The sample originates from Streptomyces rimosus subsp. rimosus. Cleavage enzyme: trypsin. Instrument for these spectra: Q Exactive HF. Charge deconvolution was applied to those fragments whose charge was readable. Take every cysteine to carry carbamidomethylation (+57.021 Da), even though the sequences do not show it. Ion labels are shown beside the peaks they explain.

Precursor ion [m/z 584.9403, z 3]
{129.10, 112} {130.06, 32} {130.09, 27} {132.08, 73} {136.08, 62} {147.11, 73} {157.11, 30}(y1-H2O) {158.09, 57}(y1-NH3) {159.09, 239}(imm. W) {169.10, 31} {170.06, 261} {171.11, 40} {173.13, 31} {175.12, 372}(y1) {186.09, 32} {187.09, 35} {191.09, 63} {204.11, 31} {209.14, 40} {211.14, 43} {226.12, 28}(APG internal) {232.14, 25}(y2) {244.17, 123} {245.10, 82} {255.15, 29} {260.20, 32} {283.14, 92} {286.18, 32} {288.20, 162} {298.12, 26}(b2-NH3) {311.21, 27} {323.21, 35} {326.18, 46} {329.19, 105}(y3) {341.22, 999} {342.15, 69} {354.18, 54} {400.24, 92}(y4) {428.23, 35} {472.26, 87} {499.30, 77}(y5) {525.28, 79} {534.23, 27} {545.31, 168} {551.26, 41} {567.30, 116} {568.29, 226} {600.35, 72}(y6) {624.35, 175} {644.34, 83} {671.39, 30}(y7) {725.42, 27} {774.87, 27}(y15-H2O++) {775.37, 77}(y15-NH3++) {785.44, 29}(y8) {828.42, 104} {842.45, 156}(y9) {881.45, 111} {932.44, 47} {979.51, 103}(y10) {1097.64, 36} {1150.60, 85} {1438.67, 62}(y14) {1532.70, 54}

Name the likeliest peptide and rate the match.
WQNTDEHGNATVAPGR - 99%

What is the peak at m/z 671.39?
Peak m/z 671.39 -> y7: the last 7 residues (ATVAPGR), charge 1+.

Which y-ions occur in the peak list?
y1, y2, y3, y4, y5, y6, y7, y8, y9, y10 and y14.

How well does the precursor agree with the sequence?
The mass error is +0.9 ppm, as the calculated m/z is 584.9398.

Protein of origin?
Activator of Hsp90 ATPase homologue 1/2-like C-terminal domain-containing protein (SRIMR7_21735, A0ABY3Z4T7), residues 67 to 82.